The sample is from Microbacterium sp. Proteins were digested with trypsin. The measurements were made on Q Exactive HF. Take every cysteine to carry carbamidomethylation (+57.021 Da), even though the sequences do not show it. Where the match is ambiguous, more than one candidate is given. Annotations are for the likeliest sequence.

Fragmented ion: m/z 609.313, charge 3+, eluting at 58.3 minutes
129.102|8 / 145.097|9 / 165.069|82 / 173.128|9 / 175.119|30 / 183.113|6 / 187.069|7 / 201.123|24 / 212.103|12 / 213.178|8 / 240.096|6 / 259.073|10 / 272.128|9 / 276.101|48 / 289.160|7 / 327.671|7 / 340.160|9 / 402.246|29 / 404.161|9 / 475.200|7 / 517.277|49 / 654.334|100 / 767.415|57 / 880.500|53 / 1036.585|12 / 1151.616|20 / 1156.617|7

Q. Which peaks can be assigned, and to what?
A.
175.12 → y1
289.16 → y2
402.25 → y3
517.28 → y4
654.33 → y5
327.67 → y5++
767.42 → y6
880.50 → y7
1036.59 → y9
1151.62 → y10
276.10 → b2
404.16 → b3
475.20 → b4
212.10 → b2-CH4SO
259.07 → b2-NH3
340.16 → b3-CH4SO
173.13 → internal-SL-CO
183.11 → internal-SL-H2O
201.12 → internal-SL

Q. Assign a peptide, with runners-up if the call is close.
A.
- M[+15.9949]QQASLDGVLIHDINR [very strong]

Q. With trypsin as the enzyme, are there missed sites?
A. The peptide contains none.

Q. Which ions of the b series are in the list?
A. b2, b3 and b4.

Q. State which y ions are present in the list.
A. y1, y2, y3, y4, y5, y6, y7, y9 and y10.

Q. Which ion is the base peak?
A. m/z 654.334, ion y5, the last 5 residues (HDINR), charge 1+.